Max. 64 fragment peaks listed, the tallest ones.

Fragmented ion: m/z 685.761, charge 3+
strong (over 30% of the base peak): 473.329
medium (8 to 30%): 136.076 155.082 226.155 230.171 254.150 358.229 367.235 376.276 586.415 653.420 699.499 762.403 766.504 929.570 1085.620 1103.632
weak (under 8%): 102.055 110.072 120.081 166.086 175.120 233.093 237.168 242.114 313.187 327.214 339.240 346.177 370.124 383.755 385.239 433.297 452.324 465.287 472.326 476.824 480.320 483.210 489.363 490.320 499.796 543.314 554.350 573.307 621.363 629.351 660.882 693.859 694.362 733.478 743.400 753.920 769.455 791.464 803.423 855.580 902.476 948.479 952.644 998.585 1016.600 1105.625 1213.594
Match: (+229.16)-QPVVIYSSPGVLLPK(+229.16)
ID confidence: 0.99
Modified residues: a TMT 6/10/11-plex tag on the N-terminus and a TMT 6/10/11-plex tag on K15
Elemental formula: C92[13C]8H165N19[15N]2O24
Calculated mass: 2054.2545 Da
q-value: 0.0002
From protein: Carnitine O-acetyltransferase (Crat, Q704S8)
Protein positions: 112-126
Matched peaks: 136.076 immonium Y | 155.082 int PG | 230.171 whole tag | 237.168 y2(2+) | 242.114 int SPG | 254.150 int PGV | 358.229 b1 | 367.235 int PGVL | 376.276 y1 | 473.329 y2 | 476.824 y7(2+) | 480.320 int PGVLL | 554.350 b3 | 586.415 y3 | 653.420 b4 | 699.499 y4 | 766.504 b5 | 855.580 y6 | 929.570 b6 | 952.644 y7 | 998.585 b7-H2O | 1016.600 b7 | 1085.620 b8-H2O | 1103.632 b8

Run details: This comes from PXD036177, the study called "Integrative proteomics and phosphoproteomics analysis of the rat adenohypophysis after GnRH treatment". Taxon: Rattus norvegicus. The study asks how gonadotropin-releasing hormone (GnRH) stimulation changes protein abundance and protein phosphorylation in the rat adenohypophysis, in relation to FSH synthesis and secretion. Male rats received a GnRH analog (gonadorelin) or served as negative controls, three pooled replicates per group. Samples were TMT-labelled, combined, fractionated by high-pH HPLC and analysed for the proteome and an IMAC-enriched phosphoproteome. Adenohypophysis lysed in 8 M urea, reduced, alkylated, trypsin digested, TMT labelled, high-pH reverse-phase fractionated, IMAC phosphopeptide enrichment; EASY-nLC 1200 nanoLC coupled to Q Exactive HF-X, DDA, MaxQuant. The peptides come from proteins digested with trypsin. Fragmentation technique: HCD.